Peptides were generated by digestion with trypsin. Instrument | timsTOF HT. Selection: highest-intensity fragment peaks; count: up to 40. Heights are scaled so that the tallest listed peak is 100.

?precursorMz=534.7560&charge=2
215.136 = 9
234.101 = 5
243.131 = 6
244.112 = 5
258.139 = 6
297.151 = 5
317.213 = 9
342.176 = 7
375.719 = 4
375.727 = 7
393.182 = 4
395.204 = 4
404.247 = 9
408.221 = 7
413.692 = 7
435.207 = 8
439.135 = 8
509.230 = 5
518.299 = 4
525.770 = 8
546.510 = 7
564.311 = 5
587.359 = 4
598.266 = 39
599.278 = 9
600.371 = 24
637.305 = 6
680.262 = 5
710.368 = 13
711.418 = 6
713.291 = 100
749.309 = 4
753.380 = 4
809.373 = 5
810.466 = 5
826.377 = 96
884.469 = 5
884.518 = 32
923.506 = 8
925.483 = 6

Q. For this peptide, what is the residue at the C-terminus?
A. The residue is lysine (K).

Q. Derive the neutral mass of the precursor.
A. 1067.497 Da; that is (m/z − 1.00728) times 2.

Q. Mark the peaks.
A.
| m/z | ion |
|---|---|
| 435.21 | y3 +C[+57.0215]QK |
| 598.27 | y4 +Y |
| 713.29 | y5 +D |
| 826.38 | y6 +I |
| 413.69 | y6 2+ |
| 243.13 | b2 +EI |
| 215.14 | a2 |

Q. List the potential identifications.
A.
* EIIDYC[+57.0215]QK, probability 0.95

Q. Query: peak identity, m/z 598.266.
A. The ion y4 gives the peak at m/z 598.266; it corresponds to the last 4 residues (YCQK), charge 1+.

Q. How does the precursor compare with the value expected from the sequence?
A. The error is +1.6 ppm relative to the theoretical m/z of 534.7551.

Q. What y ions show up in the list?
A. y3, y4, y5 and y6.